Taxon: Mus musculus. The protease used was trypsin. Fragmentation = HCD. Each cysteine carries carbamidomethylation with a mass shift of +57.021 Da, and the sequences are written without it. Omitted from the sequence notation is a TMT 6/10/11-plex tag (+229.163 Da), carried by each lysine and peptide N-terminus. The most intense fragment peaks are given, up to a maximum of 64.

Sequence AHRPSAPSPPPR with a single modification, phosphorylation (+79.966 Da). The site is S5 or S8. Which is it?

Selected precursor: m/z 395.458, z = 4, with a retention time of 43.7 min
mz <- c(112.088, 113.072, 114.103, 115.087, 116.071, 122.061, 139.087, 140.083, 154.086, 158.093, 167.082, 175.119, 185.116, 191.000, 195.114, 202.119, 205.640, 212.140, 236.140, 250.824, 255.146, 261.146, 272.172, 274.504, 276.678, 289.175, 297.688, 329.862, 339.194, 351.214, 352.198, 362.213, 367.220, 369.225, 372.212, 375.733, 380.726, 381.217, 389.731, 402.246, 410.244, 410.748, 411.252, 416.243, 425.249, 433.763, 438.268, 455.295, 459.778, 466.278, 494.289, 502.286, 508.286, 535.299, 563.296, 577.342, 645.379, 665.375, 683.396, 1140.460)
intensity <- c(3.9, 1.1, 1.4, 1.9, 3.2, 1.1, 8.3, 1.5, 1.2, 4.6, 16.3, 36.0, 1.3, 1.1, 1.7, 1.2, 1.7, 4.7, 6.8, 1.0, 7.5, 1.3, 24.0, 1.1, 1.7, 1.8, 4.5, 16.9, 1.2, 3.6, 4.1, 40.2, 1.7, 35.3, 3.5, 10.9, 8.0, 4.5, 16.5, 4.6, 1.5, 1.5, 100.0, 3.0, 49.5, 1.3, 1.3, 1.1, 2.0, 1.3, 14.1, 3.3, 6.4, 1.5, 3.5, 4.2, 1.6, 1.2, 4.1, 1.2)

ion(s): b(5)++ at 389.731 and b(6)++ at 425.249 | fits: S8 | does not fit: S5. Modification site S8, peptide AHRPSAPS[Phospho]PPPR.

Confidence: very likely, 85%
Other candidates: AHRPS[Phospho]APSPPPR (long shot, 10%)
Peaks accounted for, taking the likeliest candidate: imm(R-NH3) at 112.088, y(1)-NH3 at 158.093, y(1) at 175.119, y(3)++ at 185.116, internal-PP at 195.114, y(2)-NH3 at 255.146, y(2) at 272.172, b(3)-NH3++ at 289.175, b(3)++ at 297.688, y(3)-H2O at 351.214, y(3)-NH3 at 352.198, y(3) at 369.225, b(5)-H2O++ at 380.726, b(5)-NH3++ at 381.217, b(5)++ at 389.731, b(6)-H2O++ at 416.243, b(6)++ at 425.249, b(2) at 438.268, y(4) at 466.278, b(8)-H3PO4++ at 508.286, y(5)-H3PO4 at 535.299, b(3)-NH3 at 577.342